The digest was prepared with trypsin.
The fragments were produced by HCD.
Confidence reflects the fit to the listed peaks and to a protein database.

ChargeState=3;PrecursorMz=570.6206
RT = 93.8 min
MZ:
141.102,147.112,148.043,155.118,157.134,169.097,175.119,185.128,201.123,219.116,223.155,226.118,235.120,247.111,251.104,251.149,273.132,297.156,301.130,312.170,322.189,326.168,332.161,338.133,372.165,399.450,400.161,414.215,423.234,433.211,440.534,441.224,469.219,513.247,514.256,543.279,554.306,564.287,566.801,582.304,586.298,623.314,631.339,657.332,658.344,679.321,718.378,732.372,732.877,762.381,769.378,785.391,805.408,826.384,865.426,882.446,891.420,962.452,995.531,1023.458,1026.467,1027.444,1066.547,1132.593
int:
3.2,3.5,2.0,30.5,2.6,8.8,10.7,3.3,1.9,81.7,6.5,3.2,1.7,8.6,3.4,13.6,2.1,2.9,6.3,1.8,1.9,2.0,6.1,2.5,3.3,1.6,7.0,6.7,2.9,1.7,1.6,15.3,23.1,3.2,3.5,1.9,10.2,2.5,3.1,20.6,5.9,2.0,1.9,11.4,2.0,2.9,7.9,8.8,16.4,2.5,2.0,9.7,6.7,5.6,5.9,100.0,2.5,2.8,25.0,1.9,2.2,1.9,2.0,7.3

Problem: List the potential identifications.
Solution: M[Oxidation]VPAYHLPQAYTFR
Match probability: 0.99

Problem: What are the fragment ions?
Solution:
m/z 141.102: PA-CO internal
m/z 169.097: PA internal
m/z 175.119: y(1)
m/z 219.116: a(2)
m/z 223.155: HL-CO internal
m/z 226.118: PQ internal
m/z 247.111: b(2)
m/z 251.149: HL internal
m/z 273.132: YH-CO internal
m/z 297.156: PQA internal
m/z 301.130: YH internal
m/z 322.189: y(2)
m/z 332.161: PAY internal
m/z 372.165: AYH internal
m/z 414.215: YHL internal
m/z 423.234: y(3)
m/z 433.211: y(7)-NH3^2
m/z 469.219: PAYH internal
m/z 566.801: y(9)^2
m/z 582.304: PAYHL internal
m/z 586.298: y(4)
m/z 657.332: y(5)
m/z 732.372: y(12)^2
m/z 785.391: y(6)
m/z 865.426: y(7)-NH3
m/z 882.446: y(7)
m/z 995.531: y(8)
m/z 1132.593: y(9)

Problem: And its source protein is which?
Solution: Long-chain-fatty-acid--CoA ligase (fadD, Q6MM42, Bdellovibrio bacteriovorus), residues 174 to 187.